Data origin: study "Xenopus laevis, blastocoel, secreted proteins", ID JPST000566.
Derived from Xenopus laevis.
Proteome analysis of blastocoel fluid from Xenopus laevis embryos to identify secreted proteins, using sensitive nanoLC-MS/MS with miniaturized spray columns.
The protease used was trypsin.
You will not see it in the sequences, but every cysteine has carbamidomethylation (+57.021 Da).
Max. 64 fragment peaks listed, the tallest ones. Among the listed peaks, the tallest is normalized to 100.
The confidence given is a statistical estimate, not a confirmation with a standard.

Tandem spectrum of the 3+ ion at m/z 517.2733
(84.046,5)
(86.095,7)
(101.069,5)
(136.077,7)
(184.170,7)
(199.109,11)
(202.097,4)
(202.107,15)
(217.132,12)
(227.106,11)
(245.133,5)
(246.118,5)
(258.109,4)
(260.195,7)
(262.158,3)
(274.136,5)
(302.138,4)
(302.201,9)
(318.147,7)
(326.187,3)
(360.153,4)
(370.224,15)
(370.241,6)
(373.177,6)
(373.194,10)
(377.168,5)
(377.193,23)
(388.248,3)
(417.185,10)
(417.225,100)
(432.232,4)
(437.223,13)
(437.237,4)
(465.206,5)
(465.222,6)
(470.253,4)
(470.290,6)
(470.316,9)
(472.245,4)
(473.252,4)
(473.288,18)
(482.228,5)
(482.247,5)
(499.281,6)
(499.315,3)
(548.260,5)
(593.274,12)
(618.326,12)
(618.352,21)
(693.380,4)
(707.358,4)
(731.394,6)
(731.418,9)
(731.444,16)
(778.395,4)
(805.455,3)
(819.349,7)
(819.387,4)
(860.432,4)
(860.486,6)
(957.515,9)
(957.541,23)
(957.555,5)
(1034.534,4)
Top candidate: YGPFQPELTEQLK
Estimated confidence: high, 99%
Molecular formula: C72H108N16O22
Calculated mass: 1548.7824 Da
Mass error: +10.1 ppm
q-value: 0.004
Neutral mass: 1548.798 Da
Order not fixed by the main ion series: Y1-P3, T9-E10, L12-K13
Annotated peaks:
(84.046,5) [immonium E-H2O]
(86.095,7) [immonium L/I]
(101.069,5) [immonium Q]
(136.077,7) [immonium Y]
(184.170,7) [?]
(199.109,11) [?]
(202.097,4) [?]
(202.107,15) [?]
(217.132,12) [?]
(227.106,11) [?]
(245.133,5) [?]
(246.118,5) [?]
(258.109,4) [?]
(260.195,7) [y2]
(262.158,3) [?]
(274.136,5) [?]
(302.138,4) [?]
(302.201,9) [?]
(318.147,7) [b3]
(326.187,3) [?]
(360.153,4) [?]
(370.224,15) [?]
(370.241,6) [y3-H2O]
(373.177,6) [?]
(373.194,10) [?]
(377.168,5) [?]
(377.193,23) [?]
(388.248,3) [y3]
(417.185,10) [?]
(417.225,100) [?]
(432.232,4) [?]
(437.223,13) [?]
(437.237,4) [?]
(465.206,5) [b4]
(465.222,6) [?]
(470.253,4) [y8-H2O++]
(470.290,6) [?]
(470.316,9) [?]
(472.245,4) [?]
(473.252,4) [?]
(473.288,18) [?]
(482.228,5) [?]
(482.247,5) [?]
(499.281,6) [y4-H2O]
(499.315,3) [?]
(548.260,5) [?]
(593.274,12) [b5]
(618.326,12) [?]
(618.352,21) [y5]
(693.380,4) [?]
(707.358,4) [?]
(731.394,6) [?]
(731.418,9) [y6]
(731.444,16) [?]
(778.395,4) [?]
(805.455,3) [?]
(819.349,7) [b7]
(819.387,4) [?]
(860.432,4) [?]
(860.486,6) [y7]
(957.515,9) [y8]
(957.541,23) [?]
(957.555,5) [?]
(1034.534,4) [?]